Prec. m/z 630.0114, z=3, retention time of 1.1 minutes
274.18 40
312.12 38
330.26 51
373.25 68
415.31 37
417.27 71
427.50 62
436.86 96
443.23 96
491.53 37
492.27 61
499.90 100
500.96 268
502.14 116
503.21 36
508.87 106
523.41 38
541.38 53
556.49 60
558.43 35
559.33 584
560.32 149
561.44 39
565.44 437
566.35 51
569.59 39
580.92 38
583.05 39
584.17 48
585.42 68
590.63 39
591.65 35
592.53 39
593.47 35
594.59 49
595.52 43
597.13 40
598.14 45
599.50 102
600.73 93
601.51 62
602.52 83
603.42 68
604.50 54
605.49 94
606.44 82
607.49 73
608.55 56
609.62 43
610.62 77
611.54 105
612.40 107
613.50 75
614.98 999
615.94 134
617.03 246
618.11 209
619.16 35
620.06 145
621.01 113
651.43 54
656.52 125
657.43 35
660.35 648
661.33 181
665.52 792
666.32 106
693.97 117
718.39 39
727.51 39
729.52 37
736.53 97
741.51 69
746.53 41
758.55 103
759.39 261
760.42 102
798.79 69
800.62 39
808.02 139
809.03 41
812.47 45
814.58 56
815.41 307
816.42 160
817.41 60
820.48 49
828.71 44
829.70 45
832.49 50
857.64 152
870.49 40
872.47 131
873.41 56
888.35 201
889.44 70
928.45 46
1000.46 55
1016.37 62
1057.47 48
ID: LFRPGTSIQEVTGEVVR (0.99)
PTMs: none
Formula: C83H138N24O26
Calculated monoisotopic mass: 1887.0214 Da
Mass error: -4.8 ppm
Intensity explained: 54%
Bonds covered: 9 of 16
Neutral mass: 1887.012 Da
Marked peaks:
274.18: y2
373.25: y3
417.27: b3
436.86: b8(2+)
499.90: y9-H2O(2+)
500.96: b9(2+)
508.87: y9(2+)
559.33: y5
560.32: y5 iso1
565.44: y10(2+) or b10(2+)
614.98: b11(2+)
656.52: b12-H2O(2+)
660.35: y6
661.33: y6 iso1
665.52: b12(2+)
693.97: b13(2+)
736.53: y14(2+)
758.55: b14(2+)
759.39: y7 or b7
808.02: b15(2+)
857.64: b16(2+)
872.47: b8
873.41: b8 iso1
888.35: y8 or y16(2+)
1000.46: b9

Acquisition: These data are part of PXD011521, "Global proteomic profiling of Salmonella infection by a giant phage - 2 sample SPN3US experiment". Enzyme: trypsin. Which instrument? LTQ Orbitrap Velos. Fragment m/z values are accurate only to about 0.5.